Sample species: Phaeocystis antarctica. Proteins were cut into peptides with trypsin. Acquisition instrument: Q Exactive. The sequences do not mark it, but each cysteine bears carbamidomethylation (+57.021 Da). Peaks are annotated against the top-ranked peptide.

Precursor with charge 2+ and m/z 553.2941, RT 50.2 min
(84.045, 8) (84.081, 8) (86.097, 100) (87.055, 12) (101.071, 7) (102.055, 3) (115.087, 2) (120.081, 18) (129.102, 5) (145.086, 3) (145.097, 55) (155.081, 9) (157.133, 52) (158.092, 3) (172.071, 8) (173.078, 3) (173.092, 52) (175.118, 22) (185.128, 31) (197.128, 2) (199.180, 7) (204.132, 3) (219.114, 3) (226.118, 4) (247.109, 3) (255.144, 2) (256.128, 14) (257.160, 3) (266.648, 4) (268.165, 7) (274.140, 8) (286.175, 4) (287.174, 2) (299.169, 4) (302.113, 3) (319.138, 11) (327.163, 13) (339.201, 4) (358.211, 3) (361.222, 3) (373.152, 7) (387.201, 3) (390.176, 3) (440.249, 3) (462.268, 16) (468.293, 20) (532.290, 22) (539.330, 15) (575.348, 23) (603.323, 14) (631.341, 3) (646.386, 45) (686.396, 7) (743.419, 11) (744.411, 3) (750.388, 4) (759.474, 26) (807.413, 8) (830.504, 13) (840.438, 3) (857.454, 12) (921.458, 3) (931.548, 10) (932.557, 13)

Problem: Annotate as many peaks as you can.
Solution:
ion	m/z
y(1)	175.118
y(4)	532.290
y(5)	603.323
y(6)	750.388
y(7)	807.413
y(8)	921.458
b(2)	185.128
b(3)	299.169
y(1)-17	158.092
y(4)-64	468.293
y(5)-64	539.330
y(6)-64	686.396
y(7)-64	743.419
y(8)-64	857.454
a(2)	157.133
internal NGF	319.138
internal NGFA	390.176
immonium L/I	86.097
immonium N	87.055
immonium F	120.081

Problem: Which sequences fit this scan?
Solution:
- ALNGFAPIM[Oxidation]R 0.99

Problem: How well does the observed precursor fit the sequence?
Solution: The m/z calculates to 553.2948, so the error is -1.2 ppm.

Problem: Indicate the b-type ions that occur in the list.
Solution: b2 and b3.

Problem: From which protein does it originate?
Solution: CobW C-terminal domain-containing protein (PANT1444_LOCUS19898, A0A7S0NEY4), residues 48 to 57.

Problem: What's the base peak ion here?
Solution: Assignment for m/z 86.097: immonium L/I, i.e. the immonium ion of leucine or isoleucine.